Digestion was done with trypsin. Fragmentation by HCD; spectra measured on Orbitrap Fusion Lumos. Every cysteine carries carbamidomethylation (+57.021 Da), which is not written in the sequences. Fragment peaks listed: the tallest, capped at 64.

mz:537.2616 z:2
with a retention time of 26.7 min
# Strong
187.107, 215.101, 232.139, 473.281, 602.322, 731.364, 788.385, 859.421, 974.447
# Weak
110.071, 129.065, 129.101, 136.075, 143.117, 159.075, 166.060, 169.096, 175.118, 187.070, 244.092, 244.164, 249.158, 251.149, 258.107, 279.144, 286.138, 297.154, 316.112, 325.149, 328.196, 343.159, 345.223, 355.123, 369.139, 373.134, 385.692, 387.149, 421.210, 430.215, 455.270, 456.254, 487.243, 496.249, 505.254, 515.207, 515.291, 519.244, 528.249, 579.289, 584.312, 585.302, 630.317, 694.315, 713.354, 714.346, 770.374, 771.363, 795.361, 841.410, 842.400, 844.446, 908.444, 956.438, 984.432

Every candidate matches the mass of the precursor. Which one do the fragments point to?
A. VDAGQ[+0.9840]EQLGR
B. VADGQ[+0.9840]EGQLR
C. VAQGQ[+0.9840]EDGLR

Choose A, VDAGQ[+0.9840]EQLGR. How many b and y ions does each candidate match? 13 for A, 8 for B and 3 for C.

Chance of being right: 99%
Peaks accounted for: y1 (175.12), y2 (232.14), y3 (345.22), y4 (473.28), y5 (602.32), y6 (731.36), y7 (788.39), y8 (859.42), y8 2+ (430.22), y9 (974.45), b2 (215.10), b3 (286.14), b4 (343.16), y3-NH3 (328.20), y4-H2O (455.27), y4-NH3 (456.25), y5-H2O (584.31), y6-H2O (713.35), y7-H2O (770.37), y7-NH3 (771.36), y7-H2O 2+ (385.69), y8-H2O (841.41), y8-H2O 2+ (421.21), y9-H2O (956.44), b4-H2O (325.15), a2 (187.11), internal AG (129.07), internal DA-CO (159.08), internal DA (187.07), internal DAG (244.09), internal EQ (258.11), internal GQ[+0.9840]E (316.11), internal Q[+0.9840]EQ-H2O (369.14), internal DAGQ[+0.9840] (373.13), internal Q[+0.9840]EQ (387.15)